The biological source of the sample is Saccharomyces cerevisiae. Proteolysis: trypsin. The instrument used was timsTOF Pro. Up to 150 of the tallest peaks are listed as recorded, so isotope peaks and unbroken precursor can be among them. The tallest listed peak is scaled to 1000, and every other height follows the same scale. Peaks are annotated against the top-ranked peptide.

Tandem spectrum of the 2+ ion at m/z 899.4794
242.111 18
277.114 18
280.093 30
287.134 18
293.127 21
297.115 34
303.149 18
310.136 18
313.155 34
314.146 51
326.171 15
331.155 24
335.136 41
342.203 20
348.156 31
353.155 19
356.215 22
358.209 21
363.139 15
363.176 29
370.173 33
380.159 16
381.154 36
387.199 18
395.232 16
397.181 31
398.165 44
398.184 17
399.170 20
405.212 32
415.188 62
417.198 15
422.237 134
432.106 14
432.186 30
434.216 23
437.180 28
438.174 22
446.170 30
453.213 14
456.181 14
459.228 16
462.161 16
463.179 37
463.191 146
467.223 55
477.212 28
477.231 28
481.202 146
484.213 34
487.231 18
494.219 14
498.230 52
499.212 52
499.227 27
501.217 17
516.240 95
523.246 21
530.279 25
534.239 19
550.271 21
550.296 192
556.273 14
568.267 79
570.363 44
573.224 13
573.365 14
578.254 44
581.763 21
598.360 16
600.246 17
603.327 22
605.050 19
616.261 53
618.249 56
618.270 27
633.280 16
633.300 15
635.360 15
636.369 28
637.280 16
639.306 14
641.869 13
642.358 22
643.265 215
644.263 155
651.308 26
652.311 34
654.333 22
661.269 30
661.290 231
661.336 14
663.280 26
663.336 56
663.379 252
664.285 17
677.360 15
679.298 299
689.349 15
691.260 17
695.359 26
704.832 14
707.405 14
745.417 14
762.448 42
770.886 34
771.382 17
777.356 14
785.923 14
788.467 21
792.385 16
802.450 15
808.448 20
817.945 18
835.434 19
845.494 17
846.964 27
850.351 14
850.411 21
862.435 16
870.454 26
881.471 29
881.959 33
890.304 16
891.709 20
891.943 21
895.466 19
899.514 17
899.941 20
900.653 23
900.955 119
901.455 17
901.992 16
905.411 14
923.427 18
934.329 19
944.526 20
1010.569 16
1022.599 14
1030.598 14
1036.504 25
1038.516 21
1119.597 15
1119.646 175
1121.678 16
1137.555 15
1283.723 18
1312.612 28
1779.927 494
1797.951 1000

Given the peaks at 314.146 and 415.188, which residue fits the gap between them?
The step is 101.042; threonine (T) has residue mass 101.048 and matches it.

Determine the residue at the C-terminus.
Lysine, i.e. K.

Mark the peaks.
422.237 → y3
550.296 → y4
663.379 → y5
762.448 → y6
1022.599 → y8
1119.646 → y9
641.869 → y10++
314.146 → b3
415.188 → b4
516.240 → b5
679.298 → b6
923.427 → b8
1036.504 → b9
405.212 → y3-NH3
745.417 → y6-NH3
297.115 → b3-NH3
397.181 → b4-H2O
398.165 → b4-NH3
498.230 → b5-H2O
499.212 → b5-NH3
661.290 → b6-H2O
905.411 → b8-H2O
387.199 → a4
651.308 → a6
1797.951 → parent
287.134 → int GQT
358.209 → int PFL
494.219 → int QTTY
570.363 → int PFLVL
398.184 → b4-H2O M+1
399.170 → b4-NH3 M+1

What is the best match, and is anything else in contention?
QGQTTYPFLVLQFQK (99%)

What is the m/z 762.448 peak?
Assignment for m/z 762.448: y6, i.e. the last 6 residues (VLQFQK), charge 1+.